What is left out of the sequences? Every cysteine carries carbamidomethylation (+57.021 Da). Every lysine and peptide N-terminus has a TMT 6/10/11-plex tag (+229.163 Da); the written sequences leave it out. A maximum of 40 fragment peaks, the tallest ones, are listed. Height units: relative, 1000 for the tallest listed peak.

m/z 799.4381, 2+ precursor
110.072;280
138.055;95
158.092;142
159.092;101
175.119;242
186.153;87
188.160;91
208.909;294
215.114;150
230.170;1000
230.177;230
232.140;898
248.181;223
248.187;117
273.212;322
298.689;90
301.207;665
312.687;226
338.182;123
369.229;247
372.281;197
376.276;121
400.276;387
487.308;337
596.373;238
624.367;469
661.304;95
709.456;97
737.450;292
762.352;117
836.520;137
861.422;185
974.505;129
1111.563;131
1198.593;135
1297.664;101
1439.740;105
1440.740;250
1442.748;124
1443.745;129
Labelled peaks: 175.119: y1 +R; 232.140: y2 +G; 661.304: y5 +WQD; 762.352: y6 +T; 861.422: y7 +V; 974.505: y8 +L; 1111.563: y9 +H; 1198.593: y10 +S; 1297.664: y11 +V; 301.207: b1 +A; 400.276: b2 +V; 487.308: b3 +S; 624.367: b4 +H; 737.450: b5 +L; 836.520: b6 +V; 158.092: y1-NH3; 215.114: y2-NH3; 273.212: a1; 372.281: a2; 596.373: a4; 709.456: a5; 338.182: internal SHL; 110.072: imm(H); 159.092: imm(W); 230.170: intact tag
Potential peptides:
1) AVSHLVTWQDGR (secure)
Modified residues: only the fixed ones
Theoretical neutral mass: 1596.8575 Da
Precursor error: +2.6 ppm
Backbone bonds with an ion: 9 of 11
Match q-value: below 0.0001
Taxon: Homo sapiens
Neutral mass: 1596.862 Da

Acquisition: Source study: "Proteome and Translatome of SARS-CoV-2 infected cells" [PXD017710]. Species of origin: Homo sapiens. The sample: run type: fraction series; material: cells; fraction: 6. enzyme=trypsin. The fragmentation method was HCD, and the measurements were made on Q Exactive HF.